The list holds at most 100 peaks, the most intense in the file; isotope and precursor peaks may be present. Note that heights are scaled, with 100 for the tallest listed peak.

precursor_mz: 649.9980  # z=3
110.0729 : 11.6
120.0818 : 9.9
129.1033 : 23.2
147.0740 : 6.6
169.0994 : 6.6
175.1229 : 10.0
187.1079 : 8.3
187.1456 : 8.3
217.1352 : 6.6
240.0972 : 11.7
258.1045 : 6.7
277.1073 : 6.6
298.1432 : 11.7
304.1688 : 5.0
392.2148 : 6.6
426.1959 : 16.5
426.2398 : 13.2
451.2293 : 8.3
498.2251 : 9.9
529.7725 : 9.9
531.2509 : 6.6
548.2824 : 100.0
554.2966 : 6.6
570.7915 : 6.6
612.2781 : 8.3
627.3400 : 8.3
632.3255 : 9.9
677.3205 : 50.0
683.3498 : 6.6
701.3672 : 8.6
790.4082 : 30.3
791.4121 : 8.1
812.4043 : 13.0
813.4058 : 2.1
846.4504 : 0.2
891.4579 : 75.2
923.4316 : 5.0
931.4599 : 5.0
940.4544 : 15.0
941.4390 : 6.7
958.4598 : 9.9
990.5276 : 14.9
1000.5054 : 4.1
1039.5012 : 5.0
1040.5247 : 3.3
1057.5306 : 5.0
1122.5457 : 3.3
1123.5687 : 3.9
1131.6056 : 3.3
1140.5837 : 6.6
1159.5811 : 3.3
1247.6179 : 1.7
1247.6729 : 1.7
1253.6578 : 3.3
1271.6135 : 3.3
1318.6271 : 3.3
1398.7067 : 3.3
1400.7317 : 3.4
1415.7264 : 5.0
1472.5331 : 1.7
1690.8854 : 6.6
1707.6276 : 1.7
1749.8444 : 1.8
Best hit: EQFKPAEQVTLEPFER (confidence 0.99)
Chemical formula: C88H134N22O28
Cleavages seen: 9 of 15
Neutral mass: 1946.972 Da
Peak labels:
| m/z | ion |
|---|---|
| 451.2293 | y3 +FER |
| 548.2824 | y4 +P |
| 677.3205 | y5 +E |
| 790.4082 | y6 +L |
| 891.4579 | y7 +T |
| 990.5276 | y8 +V |
| 1247.6179 | y10 +EQ |
| 1415.7264 | y12 +PA |
| 1690.8854 | y14 +FK |
| 258.1045 | b2 +EQ |
| 701.3672 | b6 |
| 958.4598 | b8 +EQ |
| 1057.5306 | b9 +V |
| 1400.7317 | b12 +TLE |
| 531.2509 | y4-NH3 |
| 1398.7067 | y12-NH3 |
| 240.0972 | b2-H2O |
| 683.3498 | b6-H2O |
| 812.4043 | b7-H2O |
| 940.4544 | b8-H2O |
| 941.4390 | b8-NH3 |
| 1039.5012 | b9-H2O |
| 1040.5247 | b9-NH3 |
| 1140.5837 | b10-H2O |
| 570.7915 | b10-H2O++ |
| 1253.6578 | b11-H2O |
| 627.3400 | b11-H2O++ |
| 426.1959 | PAEQ internal |
| 120.0818 | immonium F |
| 791.4121 | y6 iso1 |
| 813.4058 | b7-H2O iso1 |

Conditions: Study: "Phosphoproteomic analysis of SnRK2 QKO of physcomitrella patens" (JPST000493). Sample conditions: organism: Physcomitrella patens. The proteins had been digested by trypsin. Instrument used: TripleTOF 5600.